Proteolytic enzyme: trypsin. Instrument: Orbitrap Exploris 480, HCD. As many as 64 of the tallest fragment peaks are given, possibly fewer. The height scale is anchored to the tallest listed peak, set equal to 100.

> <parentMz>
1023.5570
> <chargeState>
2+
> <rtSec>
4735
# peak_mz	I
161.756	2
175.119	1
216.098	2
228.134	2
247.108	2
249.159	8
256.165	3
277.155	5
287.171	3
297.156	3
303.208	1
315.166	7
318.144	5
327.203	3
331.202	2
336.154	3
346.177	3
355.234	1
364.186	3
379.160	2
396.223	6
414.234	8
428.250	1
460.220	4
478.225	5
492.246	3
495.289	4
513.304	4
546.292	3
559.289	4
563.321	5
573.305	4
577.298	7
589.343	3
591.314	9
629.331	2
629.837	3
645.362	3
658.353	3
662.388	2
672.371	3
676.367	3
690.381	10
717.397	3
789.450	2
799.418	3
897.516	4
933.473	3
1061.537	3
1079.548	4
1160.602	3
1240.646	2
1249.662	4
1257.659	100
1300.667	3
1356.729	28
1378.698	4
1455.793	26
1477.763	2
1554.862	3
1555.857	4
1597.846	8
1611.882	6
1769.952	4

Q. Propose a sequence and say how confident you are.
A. YISAGVVVPVQSEQGPLFR, high

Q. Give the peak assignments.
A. 175.12 is y1; 589.34 is y5; 717.40 is y6; 933.47 is y8; 1061.54 is y9; 1160.60 is y10; 1257.66 is y11; 629.33 is y11++; 1356.73 is y12; 1455.79 is y13; 1554.86 is y14; 1611.88 is y15; 1769.95 is y17; 277.16 is b2; 364.19 is b3; 492.25 is b5; 591.31 is b6; 690.38 is b7; 789.45 is b8; 346.18 is b3-H2O; 573.31 is b6-H2O; 672.37 is b7-H2O; 249.16 is a2; 563.32 is a6; 662.39 is a7; 216.10 is internal QS; 228.13 is internal VQ; 256.17 is internal GVV; 297.16 is internal VQS-H2O; 315.17 is internal VQS; 327.20 is internal AGVV; 355.23 is internal GVVV; 396.22 is internal QGPL; 629.84 is y11++ iso1; 1555.86 is y14 iso1

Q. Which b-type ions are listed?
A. b2, b3, b5, b6, b7 and b8.

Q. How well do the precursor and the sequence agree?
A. Taking 1023.5546 as the calculated m/z, the error equals +2.4 ppm.

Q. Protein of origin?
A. Chaperone modulatory protein CbpM (Pden_0508, A1AZC6), residues 26 to 44.